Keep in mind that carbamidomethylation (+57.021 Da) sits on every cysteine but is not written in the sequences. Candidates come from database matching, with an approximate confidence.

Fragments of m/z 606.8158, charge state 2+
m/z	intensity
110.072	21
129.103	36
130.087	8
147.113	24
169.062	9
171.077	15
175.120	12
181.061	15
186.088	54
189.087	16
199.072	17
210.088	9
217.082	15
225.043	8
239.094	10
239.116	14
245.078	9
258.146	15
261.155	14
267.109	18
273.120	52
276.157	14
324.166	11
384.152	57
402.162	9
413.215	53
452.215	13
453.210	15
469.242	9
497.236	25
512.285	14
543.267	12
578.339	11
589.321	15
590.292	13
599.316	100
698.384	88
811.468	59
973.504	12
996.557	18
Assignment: ESGQLVSVHEK - secure, 99%
Molecular formula: C51H85N15O19 | Calculated monoisotopic mass: 1211.6146 Da | Error: +2.0 ppm | Matched intensity: 81% | Bonds covered: 8 of 10 | Source protein: rRNA-processing protein UTP23 homolog (UTP23, Q9BRU9) | Position in protein: 162-172
Marked peaks: imm H 110.072, y1-H2O 129.103, y1-NH3 130.087, y1 147.113, GQ internal 186.088, a2 189.087, b2-H2O 199.072, b2 217.082, HE-CO internal 239.116, y2-H2O 258.146, HE internal 267.109, SGQ internal 273.120, y2 276.157, SVH internal 324.166, b4-H2O 384.152, b4 402.162, y3 413.215, SVHE internal 453.210, b9++ 469.242, b5-H2O 497.236, y4 512.285, y5 599.316, y6 698.384, y7 811.468, y9 996.557

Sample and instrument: This one is from Homo sapiens. The sample: strain: HEK293T; material: cells; method: Q Exactive, data-dependent MS/MS. Fragmented by HCD.